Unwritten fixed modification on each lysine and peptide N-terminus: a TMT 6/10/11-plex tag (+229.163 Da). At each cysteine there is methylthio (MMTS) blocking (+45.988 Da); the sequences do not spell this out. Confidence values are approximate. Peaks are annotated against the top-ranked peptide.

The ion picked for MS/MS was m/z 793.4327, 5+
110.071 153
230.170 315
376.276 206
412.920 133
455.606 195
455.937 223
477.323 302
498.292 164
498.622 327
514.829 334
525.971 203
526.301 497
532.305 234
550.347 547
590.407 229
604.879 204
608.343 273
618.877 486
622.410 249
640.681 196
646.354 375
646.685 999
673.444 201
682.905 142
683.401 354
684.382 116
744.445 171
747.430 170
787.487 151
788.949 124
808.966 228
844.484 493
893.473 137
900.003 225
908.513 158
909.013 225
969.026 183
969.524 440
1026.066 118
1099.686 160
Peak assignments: 376.28 y1 | 477.32 y2 | 590.41 y3 | 893.47 y11²⁺ | 514.83 b5²⁺ | 1099.69 b6 | 550.35 b6²⁺ | 618.88 b7²⁺ | 412.92 b7³⁺ | 682.91 b8²⁺ | 455.61 b8³⁺ | 498.29 b9³⁺ | 969.03 b13²⁺ | 646.35 b13³⁺ | 673.44 y4-H3PO4 | 787.49 y5-H3PO4 | 622.41 y7-H3PO4²⁺ | 744.45 y9-H3PO4²⁺ | 808.97 y10-H3PO4²⁺ | 844.48 y11-H3PO4²⁺ | 908.51 y12-H3PO4²⁺ | 788.95 b10-NH3²⁺ | 110.07 Imm-H | 230.17 tag ion | 455.94 b8³⁺ 13C | 909.01 y12-H3PO4²⁺ 13C
Best candidate: KALQEAHQQTLDDLQAEEDKVNT[Phospho]LTK - 99%
Mass error: +2.5 ppm | Matched intensity: 59% | Observed mass: 3962.127 Da | Residues the ladder does not order: K1-E5, T10-D13, L14-Q15, A16-T23

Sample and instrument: The origin of the sample is Mus musculus. Recorded for this sample: strain: C57BL/6J; material: quadriceps muscle; extract: TiO2 phosphopeptide enrichment (acetyl-lysine flow-through); sex: male; mixed groups: young, aged, aged + Corylin, pooled reference. Digestion was done with trypsin. The instrument in this experiment was Orbitrap Fusion Lumos.